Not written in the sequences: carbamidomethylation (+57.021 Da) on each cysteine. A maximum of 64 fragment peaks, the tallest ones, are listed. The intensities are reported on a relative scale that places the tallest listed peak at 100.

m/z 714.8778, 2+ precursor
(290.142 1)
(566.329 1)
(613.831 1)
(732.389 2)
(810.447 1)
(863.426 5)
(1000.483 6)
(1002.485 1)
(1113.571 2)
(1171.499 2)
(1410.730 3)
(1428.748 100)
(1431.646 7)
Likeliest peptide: TTLLHMLK[hydroxyisobutyryl]DDR (fairly confident)
Modified residues: hydroxyisobutyrylation on K8; Formula: C61H105N17O20S; Calculated monoisotopic mass: 1427.7442 Da; Error: -2.2 ppm; Order not shown by the fragments: K8-D9, D10-R11
Interpreted peaks:
parent 1428.748
y7 1000.483
y6 863.426
y5 732.389
y8 1113.571
y9^2 613.831
b5 566.329
b7 810.447
y2 290.142

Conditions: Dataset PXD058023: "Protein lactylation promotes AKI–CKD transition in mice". This sample is of Mus musculus origin. The sample: material: kidney. Digestion of the proteins employed trypsin. Instrument = timsTOF Pro. Where isotope peaks gave a fragment's charge, it was converted to its singly charged m/z.